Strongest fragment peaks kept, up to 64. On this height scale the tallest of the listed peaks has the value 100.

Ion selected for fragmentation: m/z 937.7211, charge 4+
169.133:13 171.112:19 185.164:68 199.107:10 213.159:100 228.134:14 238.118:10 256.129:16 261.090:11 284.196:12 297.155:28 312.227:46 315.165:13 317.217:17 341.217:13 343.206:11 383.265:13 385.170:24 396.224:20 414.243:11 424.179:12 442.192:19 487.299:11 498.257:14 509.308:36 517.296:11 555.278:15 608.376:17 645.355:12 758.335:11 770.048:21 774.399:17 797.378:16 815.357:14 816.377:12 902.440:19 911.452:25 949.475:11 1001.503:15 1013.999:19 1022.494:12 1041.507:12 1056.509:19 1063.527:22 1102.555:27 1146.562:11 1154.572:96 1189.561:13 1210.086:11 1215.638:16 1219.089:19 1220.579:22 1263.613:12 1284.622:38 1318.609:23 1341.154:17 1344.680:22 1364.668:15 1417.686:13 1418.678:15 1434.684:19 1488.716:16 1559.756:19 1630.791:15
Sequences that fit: {"VIVAGSVGPTGEIMEPVGSLSHAAAVEMFHEQAEGLK": 0.99}
Bonds covered: 21 of 36 | Organism: Ruegeria pomeroyi | Stretches of unproven order: V1-I2, G5-V7, P9-E12, P16-V17, G18-H22, M28-F29, A33-E34, G35-K37
Peak identities:
213.16 → b2
1154.57 → y22²⁺
185.16 → a2
312.23 → b3
1284.62 → y24²⁺
509.31 → b6-H2O
911.45 → y8
385.17 → internal-PTGE
1318.61 → y11
770.05 → y22³⁺
1559.76 → y14
1056.51 → y20²⁺
1219.09 → y23²⁺
171.11 → internal-VA
317.22 → y3
774.40 → y7
1341.15 → y25²⁺
608.38 → b7-H2O
1215.64 → b26²⁺
1488.72 → y13
256.13 → internal-GPT
1418.68 → y12+i
1630.79 → y15
228.13 → internal-VAG
498.26 → internal-PTGEI
383.27 → b4
1189.56 → y10
1417.69 → y12
315.17 → internal-VAGS
341.22 → internal-IVAG
1041.51 → y30³⁺
1022.49 → y29³⁺
284.20 → internal-IVA
645.36 → y6
1210.09 → y23-H2O²⁺
517.30 → y5
261.09 → internal-ME
238.12 → internal-GPT-H2O
199.11 → internal-PT

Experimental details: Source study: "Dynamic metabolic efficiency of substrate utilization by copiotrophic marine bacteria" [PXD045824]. The study covers Alteromonas macleodii and Ruegeria pomeroyi DSS-3. Experimental condition: strain: DSS-3; material: cells; medium: acetate. Protease used: trypsin. Spectrometer: Orbitrap Fusion.